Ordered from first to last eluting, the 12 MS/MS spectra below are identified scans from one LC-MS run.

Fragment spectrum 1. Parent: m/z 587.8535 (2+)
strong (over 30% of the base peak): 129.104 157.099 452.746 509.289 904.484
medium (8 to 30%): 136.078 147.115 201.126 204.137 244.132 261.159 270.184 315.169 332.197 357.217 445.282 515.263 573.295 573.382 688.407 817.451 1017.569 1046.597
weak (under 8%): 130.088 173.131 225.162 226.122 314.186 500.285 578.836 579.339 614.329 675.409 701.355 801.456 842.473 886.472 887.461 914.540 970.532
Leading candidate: KSANVSTLLNK (confidence 0.90)
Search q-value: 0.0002
Protein: Cell envelope-associated transcriptional attenuator LytR-CpsA-Psr, subfamily F2 (As in PMID19099556) (C122C_1542, A0A9Q3SVE4)
Observed mass: 1173.692 Da
Interpreted peaks: y1-H2O+ (129.104), y1-NH3+ (130.088), y1+ (147.115), y2-NH3+ (244.132), y2+ (261.159), y3-NH3+ (357.217), b5+ (500.285), prec-NH3++ (579.339), y6+ (675.409), b8+ (801.456), b9+ (914.540), y10+ (1046.597)

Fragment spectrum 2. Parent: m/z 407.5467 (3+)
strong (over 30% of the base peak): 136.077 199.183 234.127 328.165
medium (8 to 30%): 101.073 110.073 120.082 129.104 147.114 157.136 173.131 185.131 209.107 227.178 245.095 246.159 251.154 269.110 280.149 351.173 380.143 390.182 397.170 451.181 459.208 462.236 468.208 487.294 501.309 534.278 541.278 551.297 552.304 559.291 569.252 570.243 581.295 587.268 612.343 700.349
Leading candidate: LHTFYPSEAR (confidence 0.90)
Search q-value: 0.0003
Observed mass: 1219.618 Da
Interpreted peaks: imm H (110.073), imm F (120.082), imm Y (136.077), y2+ (246.159), b2+ (251.154), y5++ (280.149), y4+ (462.236), y5-H2O+ (541.278), y5+ (559.291)

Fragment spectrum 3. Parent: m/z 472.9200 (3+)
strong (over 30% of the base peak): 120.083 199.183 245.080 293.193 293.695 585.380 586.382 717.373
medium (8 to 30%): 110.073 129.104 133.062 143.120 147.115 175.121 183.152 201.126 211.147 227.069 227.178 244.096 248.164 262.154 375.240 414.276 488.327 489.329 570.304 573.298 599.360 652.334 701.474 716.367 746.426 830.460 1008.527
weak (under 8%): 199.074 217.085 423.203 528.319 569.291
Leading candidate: ITGHDFFANPGLK (confidence 0.99)
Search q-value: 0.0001
Observed mass: 1415.738 Da
Interpreted peaks: imm H (110.073), imm F (120.083), y1-H2O+ (129.104), y1+ (147.115), y4+ (414.276), y5+ (528.319), y10++ (573.298), y6+ (599.360), y12++ (652.334), y7+ (746.426), y9+ (1008.527)

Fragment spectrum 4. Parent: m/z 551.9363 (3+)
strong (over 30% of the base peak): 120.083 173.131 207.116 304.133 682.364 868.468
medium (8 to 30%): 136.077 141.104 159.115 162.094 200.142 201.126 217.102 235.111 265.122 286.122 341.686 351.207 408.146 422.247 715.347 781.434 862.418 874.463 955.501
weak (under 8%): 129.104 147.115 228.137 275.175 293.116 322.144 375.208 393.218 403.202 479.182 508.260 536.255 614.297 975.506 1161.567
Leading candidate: SIYEDALFTSENHK (confidence 0.99)
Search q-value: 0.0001
Observed mass: 1652.787 Da
Interpreted peaks: imm F (120.083), y1-H2O+ (129.104), imm Y (136.077), y1+ (147.115), a2+ (173.131), b2+ (201.126), int(YED) (408.146), int(YEDA) (479.182), y5+ (614.297), y6+ (715.347), y7+ (862.418), y8+ (975.506), y10+ (1161.567)
Probable co-eluting peptide: FSSVPYAGFK, 2+, precursor 551.79. Ions: b2+ (235.111), b3+ (322.144), y3+ (351.207), y4+ (422.247), y6+ (682.364), y7+ (781.434), y8+ (868.468), y9+ (955.501)

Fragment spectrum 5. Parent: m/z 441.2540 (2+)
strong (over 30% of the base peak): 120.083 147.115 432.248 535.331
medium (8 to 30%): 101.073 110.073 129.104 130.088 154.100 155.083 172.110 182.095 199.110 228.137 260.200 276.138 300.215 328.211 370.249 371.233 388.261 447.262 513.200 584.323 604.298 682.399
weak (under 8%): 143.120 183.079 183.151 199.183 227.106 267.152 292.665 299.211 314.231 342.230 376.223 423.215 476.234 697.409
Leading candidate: QAFFQIK (confidence 0.99)
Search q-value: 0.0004
Observed mass: 880.493 Da
Interpreted peaks: a1+ (101.073), imm F (120.083), y1-H2O+ (129.104), y1-NH3+ (130.088), y1+ (147.115), a2+ (172.110), b2-H2O+ (182.095), b2-NH3+ (183.079), y2+ (260.200), int(FQ) (276.138), y3-H2O+ (370.249), y3-NH3+ (371.233), y3+ (388.261), prec-H2O++ (432.248), b4-H2O+ (476.234), y4+ (535.331), b5-H2O+ (604.298), y5+ (682.399)

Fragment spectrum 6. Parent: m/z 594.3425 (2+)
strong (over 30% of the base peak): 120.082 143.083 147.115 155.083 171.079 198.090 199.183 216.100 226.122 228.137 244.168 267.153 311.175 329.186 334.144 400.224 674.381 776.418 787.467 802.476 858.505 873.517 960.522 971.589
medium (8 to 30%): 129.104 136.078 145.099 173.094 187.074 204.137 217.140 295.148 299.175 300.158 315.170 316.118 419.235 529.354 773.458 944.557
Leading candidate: LNALNTIAMAR (confidence 0.90)
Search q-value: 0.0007
Observed mass: 1186.670 Da
Interpreted peaks: b2+ (228.137), b3+ (299.175), y7+ (776.418), y9+ (960.522)

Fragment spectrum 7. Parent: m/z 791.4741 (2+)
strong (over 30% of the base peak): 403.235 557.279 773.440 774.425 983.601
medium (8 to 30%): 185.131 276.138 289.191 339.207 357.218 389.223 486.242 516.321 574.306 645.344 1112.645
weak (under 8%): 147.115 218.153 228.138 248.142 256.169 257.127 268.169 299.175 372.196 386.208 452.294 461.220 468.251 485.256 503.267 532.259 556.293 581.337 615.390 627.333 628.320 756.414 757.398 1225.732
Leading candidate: LAATIEPTAVAVQAVK (confidence 0.85)
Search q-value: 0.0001
Observed mass: 1580.934 Da
Interpreted peaks: y1+ (147.115), b2+ (185.131), b3+ (256.169), int(AVQ) (299.175), b4-H2O+ (339.207), b4+ (357.218), b5-H2O+ (452.294), b6-H2O+ (581.337), y6+ (615.390), y10+ (983.601), y11+ (1112.645), y12+ (1225.732)

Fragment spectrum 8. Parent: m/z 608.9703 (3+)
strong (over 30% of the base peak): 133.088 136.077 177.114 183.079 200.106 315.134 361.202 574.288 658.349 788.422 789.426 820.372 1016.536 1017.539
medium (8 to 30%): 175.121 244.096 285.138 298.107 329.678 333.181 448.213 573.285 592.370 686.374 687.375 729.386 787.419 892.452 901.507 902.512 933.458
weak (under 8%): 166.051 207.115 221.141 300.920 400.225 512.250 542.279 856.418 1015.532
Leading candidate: FHGSLYDIYAPIDGEK (confidence 0.90)
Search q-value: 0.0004
Protein: protein acetyllysine N-acetyltransferase (C122C_0767, A0A9Q3SZ70)
Observed mass: 1823.889 Da
Interpreted peaks: imm Y (136.077), b2+ (285.138), y6++ (329.678), y3+ (333.181), y4+ (448.213), b5+ (542.279), y6+ (658.349), y7+ (729.386), b7+ (820.372), y8+ (892.452), b8+ (933.458)
Probable co-eluting peptide: AQDLTLPDWR, 2+, precursor 607.82. Ions: y1+ (175.121), b2+ (200.106), b3+ (315.134), y2+ (361.202), y4+ (573.285), y5+ (686.374), y6+ (787.419), y8+ (1015.532)

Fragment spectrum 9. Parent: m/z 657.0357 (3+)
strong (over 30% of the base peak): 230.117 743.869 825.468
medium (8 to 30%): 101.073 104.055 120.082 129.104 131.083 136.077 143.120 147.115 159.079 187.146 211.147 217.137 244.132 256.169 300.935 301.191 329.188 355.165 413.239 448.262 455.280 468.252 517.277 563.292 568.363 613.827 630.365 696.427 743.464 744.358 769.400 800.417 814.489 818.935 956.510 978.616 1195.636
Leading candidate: RNALLQEMAQALLNQQK (confidence 0.99)
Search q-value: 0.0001
Observed mass: 1968.085 Da
Interpreted peaks: imm Q (101.073), imm M (104.055), y1-H2O+ (129.104), y1+ (147.115), b7++ (413.239), b4+ (455.280), y4+ (517.277), b5+ (568.363), b11++ (613.827), y5+ (630.365), b6+ (696.427), y7+ (814.489), b7+ (825.468), b8+ (956.510)

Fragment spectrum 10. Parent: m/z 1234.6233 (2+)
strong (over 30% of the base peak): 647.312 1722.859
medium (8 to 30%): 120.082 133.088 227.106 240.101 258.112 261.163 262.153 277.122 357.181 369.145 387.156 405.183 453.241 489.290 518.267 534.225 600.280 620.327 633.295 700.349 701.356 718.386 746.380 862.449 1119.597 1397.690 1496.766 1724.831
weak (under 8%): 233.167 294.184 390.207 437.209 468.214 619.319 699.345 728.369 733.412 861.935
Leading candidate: LFEQEVPEVYDGTVEIMNISR (confidence 0.99)
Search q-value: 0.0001
Observed mass: 2467.232 Da
Interpreted peaks: imm F (120.082), int(PE) (227.106), a2+ (233.167), int(EQ-H2O) (240.101), int(EQ) (258.112), b2+ (261.163), y2+ (262.153), int(FE) (277.122), int(QEV) (357.181), int(EQE-H2O) (369.145), int(EQE) (387.156), b3+ (390.207), int(FEQ) (405.183), y4+ (489.290), b4+ (518.267), int(FEQE) (534.225), a5+ (619.319), y5+ (620.327), b5+ (647.312), y12++ (699.345), a6+ (718.386), b6-H2O+ (728.369), y6+ (733.412), b6+ (746.380), y15++ (861.935), y7+ (862.449), y10+ (1119.597), y12+ (1397.690), y13+ (1496.766), y15+ (1722.859)

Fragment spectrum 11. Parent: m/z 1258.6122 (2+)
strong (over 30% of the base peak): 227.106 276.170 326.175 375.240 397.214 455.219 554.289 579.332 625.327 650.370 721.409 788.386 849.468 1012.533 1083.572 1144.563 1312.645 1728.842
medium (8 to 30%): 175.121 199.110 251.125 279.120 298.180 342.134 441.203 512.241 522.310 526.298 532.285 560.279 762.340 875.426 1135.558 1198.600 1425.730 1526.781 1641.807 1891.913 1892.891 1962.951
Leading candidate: LDPEVAYSDTLNDAYQAAGFVTR (confidence 0.99)
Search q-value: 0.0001
Observed mass: 2515.210 Da
Interpreted peaks: y1+ (175.121), int(PE-CO) (199.110), int(PE) (227.106), y2+ (276.170), a3+ (298.180), b3+ (326.175), int(DPE) (342.134), y3+ (375.240), int(PEVA) (397.214), int(DPEV) (441.203), b4+ (455.219), y4+ (522.310), b5+ (554.289), int(PEVAY) (560.279), y5+ (579.332), b6+ (625.327), y6+ (650.370), y7+ (721.409), b7+ (788.386), y8+ (849.468), b8+ (875.426), y9+ (1012.533), y10+ (1083.572), y21-H2O++ (1135.558), y21++ (1144.563), y11+ (1198.600), y12+ (1312.645), y13+ (1425.730), y14+ (1526.781), y15+ (1641.807), y16+ (1728.842), y17+ (1891.913), y18+ (1962.951)

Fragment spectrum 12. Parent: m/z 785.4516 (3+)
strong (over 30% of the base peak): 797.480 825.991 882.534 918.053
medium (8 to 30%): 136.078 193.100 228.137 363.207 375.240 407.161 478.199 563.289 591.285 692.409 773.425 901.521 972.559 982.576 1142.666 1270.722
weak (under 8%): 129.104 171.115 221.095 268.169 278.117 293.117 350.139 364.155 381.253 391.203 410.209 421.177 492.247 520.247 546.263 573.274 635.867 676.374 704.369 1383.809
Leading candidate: LGGYEAIGPILQGLAKPVSDLSR (confidence 0.99)
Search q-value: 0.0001
Observed mass: 2353.333 Da
Interpreted peaks: imm Y (136.078), b2+ (171.115), int(GY-CO) (193.100), int(GY) (221.095), b3+ (228.137), int(IGP) (268.169), int(GGY) (278.117), int(YE) (293.117), int(GYE) (350.139), a4+ (363.207), int(YEA) (364.155), y3+ (375.240), int(IGPI) (381.253), b4+ (391.203), int(GGYE) (407.161), int(GYEA) (421.177), b5+ (520.247), a6+ (563.289), b6-H2O+ (573.274), b6+ (591.285), y12++ (635.867), y6+ (676.374), y13++ (692.409), b7+ (704.369), y7+ (773.425), y15++ (797.480), y16++ (825.991), y17++ (882.534), y8+ (901.521), y18++ (918.053), y9+ (972.559), y19++ (982.576), y11+ (1142.666), y12+ (1270.722), y13+ (1383.809)

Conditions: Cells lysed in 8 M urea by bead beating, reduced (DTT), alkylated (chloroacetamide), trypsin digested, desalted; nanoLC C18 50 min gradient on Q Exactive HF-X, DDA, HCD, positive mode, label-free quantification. Recorded for this sample: material: bacterial cells; medium: meat simulation medium; time: exponential growth phase. Digestion enzyme: trypsin. MS instrument: Q Exactive HF-X | fragmentation: HCD.